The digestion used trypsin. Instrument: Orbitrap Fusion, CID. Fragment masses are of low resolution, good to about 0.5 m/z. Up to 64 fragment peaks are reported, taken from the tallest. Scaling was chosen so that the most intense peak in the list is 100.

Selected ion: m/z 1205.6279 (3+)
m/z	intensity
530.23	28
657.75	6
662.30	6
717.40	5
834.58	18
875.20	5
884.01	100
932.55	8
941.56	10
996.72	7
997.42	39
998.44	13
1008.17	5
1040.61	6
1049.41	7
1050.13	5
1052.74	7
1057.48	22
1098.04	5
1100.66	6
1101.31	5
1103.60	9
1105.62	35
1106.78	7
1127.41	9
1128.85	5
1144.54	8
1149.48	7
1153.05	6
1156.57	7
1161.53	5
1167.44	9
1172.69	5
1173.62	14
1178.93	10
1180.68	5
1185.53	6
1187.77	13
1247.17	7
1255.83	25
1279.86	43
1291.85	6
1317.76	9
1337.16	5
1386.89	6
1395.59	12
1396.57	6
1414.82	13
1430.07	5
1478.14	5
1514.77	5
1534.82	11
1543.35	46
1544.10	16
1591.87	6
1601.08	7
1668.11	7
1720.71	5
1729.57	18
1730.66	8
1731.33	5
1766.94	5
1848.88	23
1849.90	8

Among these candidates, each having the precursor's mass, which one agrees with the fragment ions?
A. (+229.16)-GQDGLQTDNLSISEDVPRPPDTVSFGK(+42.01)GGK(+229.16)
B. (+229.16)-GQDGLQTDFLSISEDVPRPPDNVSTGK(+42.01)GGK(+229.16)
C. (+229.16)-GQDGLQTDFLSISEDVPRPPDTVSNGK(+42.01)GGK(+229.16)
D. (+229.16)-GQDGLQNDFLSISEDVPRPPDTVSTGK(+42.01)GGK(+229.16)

It's D: (+229.16)-GQDGLQNDFLSISEDVPRPPDTVSTGK(+42.01)GGK(+229.16).

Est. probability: 0.99
Explained peaks: 717.40 y5, 1105.62 y9, 1317.76 y11, 1414.82 y12, 834.58 y14++, 1766.94 y15, 884.01 y15++, 941.56 y16++, 1279.86 y22++, 1337.16 y23++, 1514.77 y26++, 1543.35 y27++, 1601.08 y28++, 530.23 b3, 1057.48 b8, 1848.88 b15, 1101.31 b18++, 1255.83 b21++, 1478.14 b26++, 932.55 y16-H2O++, 1106.78 y9 M+1, 1849.90 b15 M+1